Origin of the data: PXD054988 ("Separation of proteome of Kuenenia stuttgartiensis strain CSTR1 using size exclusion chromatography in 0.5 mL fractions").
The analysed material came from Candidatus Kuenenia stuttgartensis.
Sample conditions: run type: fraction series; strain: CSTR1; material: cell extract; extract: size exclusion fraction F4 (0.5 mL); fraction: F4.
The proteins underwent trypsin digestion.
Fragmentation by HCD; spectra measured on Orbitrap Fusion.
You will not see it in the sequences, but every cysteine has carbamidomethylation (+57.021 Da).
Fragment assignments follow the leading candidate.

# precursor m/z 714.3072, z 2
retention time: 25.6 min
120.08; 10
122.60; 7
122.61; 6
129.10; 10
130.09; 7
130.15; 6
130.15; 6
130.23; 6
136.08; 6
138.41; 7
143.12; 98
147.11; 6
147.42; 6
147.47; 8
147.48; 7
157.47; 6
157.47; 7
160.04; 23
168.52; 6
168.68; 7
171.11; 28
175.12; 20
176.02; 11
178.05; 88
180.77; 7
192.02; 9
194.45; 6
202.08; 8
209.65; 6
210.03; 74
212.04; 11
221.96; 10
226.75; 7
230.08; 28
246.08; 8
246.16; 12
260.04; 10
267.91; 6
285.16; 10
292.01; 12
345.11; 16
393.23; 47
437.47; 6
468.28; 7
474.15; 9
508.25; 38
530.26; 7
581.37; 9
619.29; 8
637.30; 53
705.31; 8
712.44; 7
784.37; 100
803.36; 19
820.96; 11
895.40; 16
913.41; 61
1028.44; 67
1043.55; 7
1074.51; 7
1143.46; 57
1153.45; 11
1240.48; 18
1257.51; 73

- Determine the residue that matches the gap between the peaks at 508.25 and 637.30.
  Peak-to-peak difference 129.05; matches glutamate (E), residue mass 129.04.

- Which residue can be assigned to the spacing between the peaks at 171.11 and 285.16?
  Between the peaks lies a gap of 114.05, matching asparagine (N), for which the residue mass is 114.04.

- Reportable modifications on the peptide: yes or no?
  No.

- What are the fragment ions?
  [(175.12, "y1 +R"), (246.16, "y2 +A"), (393.23, "y3 +F"), (508.25, "y4 +D"), (637.30, "y5 +E"), (784.37, "y6 +F"), (913.41, "y7 +E"), (1028.44, "y8 +D"), (1143.46, "y9 +D"), (1257.51, "y10 +N"), (171.11, "b2 +GI"), (285.16, "b3 +N"), (619.29, "y5-H2O"), (895.40, "y7-H2O"), (1240.48, "y10-NH3"), (143.12, "a2"), (705.31, "precursor-H2O²⁺"), (202.08, "int ND-CO"), (230.08, "int ND"), (345.11, "int NDD"), (474.15, "int NDDE"), (120.08, "F immonium")]

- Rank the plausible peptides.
  GINDDEFEDFAR
P(correct): 99%

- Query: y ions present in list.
  y1, y2, y3, y4, y5, y6, y7, y8, y9 and y10.

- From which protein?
  GTP 3',8-cyclase (MoaA, Q1PWN1, Kuenenia stuttgartiensis), residues 170 to 181.